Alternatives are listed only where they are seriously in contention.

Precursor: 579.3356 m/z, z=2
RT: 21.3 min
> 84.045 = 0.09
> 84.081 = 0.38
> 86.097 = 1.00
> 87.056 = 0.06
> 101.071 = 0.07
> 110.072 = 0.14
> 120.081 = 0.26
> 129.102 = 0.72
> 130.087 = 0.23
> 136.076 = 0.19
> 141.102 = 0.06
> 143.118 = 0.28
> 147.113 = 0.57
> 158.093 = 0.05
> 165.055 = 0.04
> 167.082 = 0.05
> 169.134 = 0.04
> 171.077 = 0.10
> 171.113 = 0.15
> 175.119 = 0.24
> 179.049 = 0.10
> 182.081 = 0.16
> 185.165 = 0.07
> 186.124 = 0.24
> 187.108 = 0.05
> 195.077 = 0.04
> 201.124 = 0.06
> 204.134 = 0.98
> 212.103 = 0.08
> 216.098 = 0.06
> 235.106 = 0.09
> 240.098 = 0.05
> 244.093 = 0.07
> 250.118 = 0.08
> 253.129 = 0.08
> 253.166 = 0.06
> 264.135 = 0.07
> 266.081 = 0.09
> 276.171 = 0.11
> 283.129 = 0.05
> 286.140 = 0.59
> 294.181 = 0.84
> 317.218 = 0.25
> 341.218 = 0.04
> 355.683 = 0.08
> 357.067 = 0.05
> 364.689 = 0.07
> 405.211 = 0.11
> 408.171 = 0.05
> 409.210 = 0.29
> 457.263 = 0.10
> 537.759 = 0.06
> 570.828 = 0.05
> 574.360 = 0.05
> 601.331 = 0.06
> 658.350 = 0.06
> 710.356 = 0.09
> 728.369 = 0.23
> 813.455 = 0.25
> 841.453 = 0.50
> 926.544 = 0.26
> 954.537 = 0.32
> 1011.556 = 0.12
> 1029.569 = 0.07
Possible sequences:
- (+57.02)-LREQGSLLGK 60%
- LRE(+57.02)QGSLLGK 20%
- none of these 20%
Localization is not certain.
Measured neutral mass: 1156.657 Da
Peak annotations for the first candidate: 84.045 [Imm-E-H2O], 84.081 [Imm-K-NH3], 86.097 [Imm-L/I], 101.071 [Imm-Q], 129.102 [y1-H2O], 130.087 [y1-NH3], 143.118 [a1], 147.113 [y1], 171.113 [b1], 186.124 [y2-H2O], 187.108 [y2-NH3], 201.124 [int SL], 204.134 [y2], 317.218 [y3], 355.683 [b6-H2O²⁺], 364.689 [b6²⁺], 570.828 [parent-NH3²⁺], 574.360 [y6], 710.356 [b6-H2O], 728.369 [b6], 813.455 [a7], 841.453 [b7], 926.544 [a8], 954.537 [b8], 1011.556 [b9]

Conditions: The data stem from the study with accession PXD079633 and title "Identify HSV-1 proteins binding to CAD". organism=Homo sapiens. The study asks which herpes simplex virus 1 proteins bind the host enzyme CAD, which HSV-1 activates to drive pyrimidine synthesis and RelA deamidation. HEK293T cells expressing Flag-tagged CAD were infected with HSV-1, and CAD complexes were pulled down with anti-Flag beads (IgG beads as control) for LC-MS/MS identification of interacting proteins. Experimental condition: strain: HEK293T; material: cell lysate; genotype: overexpression of Flag-tagged CAD; treatment: HSV-1 infection. Cleaved with trypsin. Precursors were fragmented using HCD; instrument: Q Exactive.